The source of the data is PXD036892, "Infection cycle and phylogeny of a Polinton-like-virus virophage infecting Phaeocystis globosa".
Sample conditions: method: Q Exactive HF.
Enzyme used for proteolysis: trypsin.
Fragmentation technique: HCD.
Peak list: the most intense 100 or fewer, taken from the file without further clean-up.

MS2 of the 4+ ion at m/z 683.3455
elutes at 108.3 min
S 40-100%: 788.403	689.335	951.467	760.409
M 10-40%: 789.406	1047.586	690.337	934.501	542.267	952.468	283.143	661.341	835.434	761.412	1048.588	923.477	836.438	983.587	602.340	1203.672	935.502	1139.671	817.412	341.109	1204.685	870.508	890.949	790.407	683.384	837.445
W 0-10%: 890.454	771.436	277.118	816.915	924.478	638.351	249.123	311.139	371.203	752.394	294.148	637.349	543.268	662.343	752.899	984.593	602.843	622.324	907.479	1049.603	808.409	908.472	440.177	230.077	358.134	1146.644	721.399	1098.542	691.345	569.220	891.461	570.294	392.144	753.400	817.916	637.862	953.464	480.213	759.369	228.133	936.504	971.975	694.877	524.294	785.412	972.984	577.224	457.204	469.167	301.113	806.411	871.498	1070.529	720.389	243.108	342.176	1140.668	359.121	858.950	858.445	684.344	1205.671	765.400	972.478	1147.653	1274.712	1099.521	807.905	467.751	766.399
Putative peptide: RVDGGGFVYFEDNAAVIVNVKGEM[Oxidation]K, more likely than not, 80%; else RVDGGGFVYFEDNAAVVINVKGEM[Oxidation]K, less likely, 15%
These differ by one swap of neighbours.
Observed mass: 2729.353 Da
Peak assignments (best match): {"788.403": "b8", "689.335": "b7", "951.467": "b9", "760.409": "a8", "789.406": "b8 13C", "690.337": "b7 13C", "542.267": "b6", "952.468": "b9 13C", "283.143": "internal-YF-CO", "661.341": "a7", "761.412": "a8 13C", "923.477": "a9", "602.340": "y11(2+)", "1203.672": "y11", "1139.671": "y11-CH4SO", "817.412": "y15(2+) 13C", "341.109": "internal-EDN-H2O", "1204.685": "y11 13C", "890.949": "y16(2+) 13C", "790.407": "b8 13C2", "890.454": "y16(2+)", "277.118": "y2-NH3", "816.915": "y15(2+)", "924.478": "a9 13C", "311.139": "internal-YF", "371.203": "b3", "752.394": "y14(2+)", "294.148": "y2", "543.268": "b6 13C", "662.343": "a7 13C", "752.899": "y14(2+) 13C", "602.843": "y11(2+) 13C", "808.409": "y15-NH3(2+)", "230.077": "internal-DN", "1098.542": "b10", "691.345": "b7 13C2", "392.144": "internal-FED", "753.400": "y14(2+) 13C2", "817.916": "y15(2+) 13C2", "637.862": "y12(2+)", "953.464": "b9 13C2", "480.213": "y4", "971.975": "y17(2+)", "694.877": "y13(2+)", "972.984": "y17(2+) 13C2", "301.113": "internal-DNA", "1140.668": "y11-CH4SO 13C", "359.121": "internal-EDN", "858.950": "y16-CH4SO(2+) 13C", "858.445": "y16-CH4SO(2+)", "972.478": "y17(2+) 13C", "1274.712": "y12", "807.905": "y15-H2O(2+)"}